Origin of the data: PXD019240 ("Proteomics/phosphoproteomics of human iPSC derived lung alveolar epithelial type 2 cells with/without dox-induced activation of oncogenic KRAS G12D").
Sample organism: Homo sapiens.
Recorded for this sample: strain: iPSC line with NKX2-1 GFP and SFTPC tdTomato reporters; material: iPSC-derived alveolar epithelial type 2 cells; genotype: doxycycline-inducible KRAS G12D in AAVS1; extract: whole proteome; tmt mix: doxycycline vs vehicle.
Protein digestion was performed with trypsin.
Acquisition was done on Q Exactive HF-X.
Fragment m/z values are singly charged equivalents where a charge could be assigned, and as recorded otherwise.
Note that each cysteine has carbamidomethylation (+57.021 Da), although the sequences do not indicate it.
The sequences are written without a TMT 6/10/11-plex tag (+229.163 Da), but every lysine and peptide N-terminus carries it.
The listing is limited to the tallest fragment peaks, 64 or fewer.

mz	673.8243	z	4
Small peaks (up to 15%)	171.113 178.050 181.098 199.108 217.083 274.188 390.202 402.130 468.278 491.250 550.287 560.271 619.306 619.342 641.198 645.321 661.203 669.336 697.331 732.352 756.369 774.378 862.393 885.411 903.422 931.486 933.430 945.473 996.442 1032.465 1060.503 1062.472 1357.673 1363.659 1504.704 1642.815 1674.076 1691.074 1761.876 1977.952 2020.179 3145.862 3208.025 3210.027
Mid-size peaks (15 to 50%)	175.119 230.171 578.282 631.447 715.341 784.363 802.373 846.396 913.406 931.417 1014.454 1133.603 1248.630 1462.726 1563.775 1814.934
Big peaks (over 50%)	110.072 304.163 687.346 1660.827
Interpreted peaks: immonium H 110.072; internal TP-CO 171.113; y1 175.119; internal TP-H2O 181.098; internal TP 199.108; internal SE 217.083; whole tag 230.171; y2 304.163; b1 390.202; b2 491.250; a3 550.287; b3-H2O 560.271; b3 578.282; a4 687.346; b4-H2O 697.331; b4 715.341; a5 774.378; b5-H2O 784.363; b5 802.373; a6 903.422; b6-H2O 913.406; b6 931.417; b7-H2O 1014.454; b7 1032.465; y7 1133.603; y8 1248.630; y9 1363.659; y10 1462.726; y11 1563.775; y12-H2O 1642.815; y12 1660.827; y13 1761.876; y15 1977.952
Peptide call: CTSHSETPTVDDEEKVDER, probability 99%
Intensity explained: 71%; Bonds covered: 14 of 18; Measured neutral mass: 2691.268 Da